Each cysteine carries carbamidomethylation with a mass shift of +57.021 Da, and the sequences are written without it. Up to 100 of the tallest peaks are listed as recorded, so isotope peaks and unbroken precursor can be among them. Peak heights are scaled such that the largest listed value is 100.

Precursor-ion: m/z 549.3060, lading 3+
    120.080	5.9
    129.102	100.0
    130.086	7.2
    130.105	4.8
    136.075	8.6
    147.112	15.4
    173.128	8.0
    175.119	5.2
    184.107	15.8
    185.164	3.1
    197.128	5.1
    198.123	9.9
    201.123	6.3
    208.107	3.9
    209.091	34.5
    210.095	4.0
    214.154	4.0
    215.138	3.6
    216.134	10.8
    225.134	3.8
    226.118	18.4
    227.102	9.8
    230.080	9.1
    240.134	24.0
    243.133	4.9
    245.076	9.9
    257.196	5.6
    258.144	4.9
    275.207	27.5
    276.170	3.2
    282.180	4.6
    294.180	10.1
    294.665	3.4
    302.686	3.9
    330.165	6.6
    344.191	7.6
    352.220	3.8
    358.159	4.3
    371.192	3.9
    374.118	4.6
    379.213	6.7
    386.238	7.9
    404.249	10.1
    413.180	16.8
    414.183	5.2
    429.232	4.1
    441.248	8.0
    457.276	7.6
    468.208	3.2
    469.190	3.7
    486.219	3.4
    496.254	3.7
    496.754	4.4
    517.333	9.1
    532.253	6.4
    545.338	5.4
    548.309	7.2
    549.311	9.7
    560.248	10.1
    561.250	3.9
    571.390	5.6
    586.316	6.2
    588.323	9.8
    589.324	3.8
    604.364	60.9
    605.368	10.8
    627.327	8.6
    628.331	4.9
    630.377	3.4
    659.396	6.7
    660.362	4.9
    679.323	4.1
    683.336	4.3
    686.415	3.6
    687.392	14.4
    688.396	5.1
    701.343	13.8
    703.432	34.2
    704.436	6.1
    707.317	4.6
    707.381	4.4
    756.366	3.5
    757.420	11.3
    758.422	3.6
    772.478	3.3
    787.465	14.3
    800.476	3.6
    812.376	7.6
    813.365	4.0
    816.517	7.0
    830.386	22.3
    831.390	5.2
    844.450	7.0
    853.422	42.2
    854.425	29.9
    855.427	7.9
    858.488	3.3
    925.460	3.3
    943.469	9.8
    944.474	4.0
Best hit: SKQLEDELVSLQ[+0.9840]KK - secure
Intensity explained: 47%
Order taken from the database: S1-K2
Peak labels:
147.112 y1
275.207 y2
404.249 y3
517.333 y4
604.364 y5
302.686 y5 2+
703.432 y6
352.220 y6 2+
816.517 y7
216.134 b2
344.191 b3
457.276 b4
586.316 b5
701.343 b6
830.386 b7
943.469 b8
129.102 y1-H2O
130.086 y1-NH3
257.196 y2-H2O
386.238 y3-H2O
707.381 y12-NH3 2+
198.123 b2-H2O
683.336 b6-H2O
812.376 b7-H2O
813.365 b7-NH3
925.460 b8-H2O
330.165 int. SLQ[+0.9840]
358.159 int. LED
371.192 int. QLE
374.118 int. EDE
429.232 int. ELVS
486.219 int. QLED
130.105 y1-H2O isotope
605.368 y5 isotope
704.436 y6 isotope
831.390 b7 isotope
944.474 b8 isotope

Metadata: The sample was taken from Homo sapiens. Sample conditions: clinical group: histologically normal; time: fetal; material: heart; extract: basic reversed-phase peptide fractionation; method: basic reversed-phase fractionation, LTQ Orbitrap Elite; fraction: 13. Enzyme: trypsin. Fragmentation mode: HCD.